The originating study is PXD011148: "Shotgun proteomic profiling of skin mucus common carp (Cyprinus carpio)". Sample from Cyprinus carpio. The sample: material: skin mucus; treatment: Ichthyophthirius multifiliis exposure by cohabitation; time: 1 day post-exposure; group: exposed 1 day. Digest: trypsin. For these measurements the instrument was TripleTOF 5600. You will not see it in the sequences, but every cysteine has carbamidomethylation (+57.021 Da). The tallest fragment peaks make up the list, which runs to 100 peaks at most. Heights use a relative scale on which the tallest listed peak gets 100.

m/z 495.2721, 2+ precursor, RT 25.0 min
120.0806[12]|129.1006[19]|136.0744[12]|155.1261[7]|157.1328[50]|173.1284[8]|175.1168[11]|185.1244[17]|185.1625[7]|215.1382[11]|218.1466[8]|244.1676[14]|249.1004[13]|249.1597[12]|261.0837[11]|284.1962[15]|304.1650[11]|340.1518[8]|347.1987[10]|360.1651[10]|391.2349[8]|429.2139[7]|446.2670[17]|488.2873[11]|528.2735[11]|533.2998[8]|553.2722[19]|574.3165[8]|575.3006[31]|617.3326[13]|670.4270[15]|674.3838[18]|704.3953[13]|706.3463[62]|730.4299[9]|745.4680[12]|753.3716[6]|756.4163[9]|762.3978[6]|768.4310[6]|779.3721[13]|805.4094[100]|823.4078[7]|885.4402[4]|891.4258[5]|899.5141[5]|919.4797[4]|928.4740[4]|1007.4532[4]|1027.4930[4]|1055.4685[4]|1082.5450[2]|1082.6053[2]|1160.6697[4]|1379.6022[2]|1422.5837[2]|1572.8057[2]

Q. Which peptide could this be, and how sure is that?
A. {"AIVMEVEAK": 0.99}

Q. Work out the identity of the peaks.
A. y2 (218.1466) | y3 (347.1987) | y4 (446.2670) | y5 (575.3006) | y6 (706.3463) | y7 (805.4094) | b3 (284.1962) | y1-H2O (129.1006) | a2 (157.1328)

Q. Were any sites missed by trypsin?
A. None.

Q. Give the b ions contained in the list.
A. b3.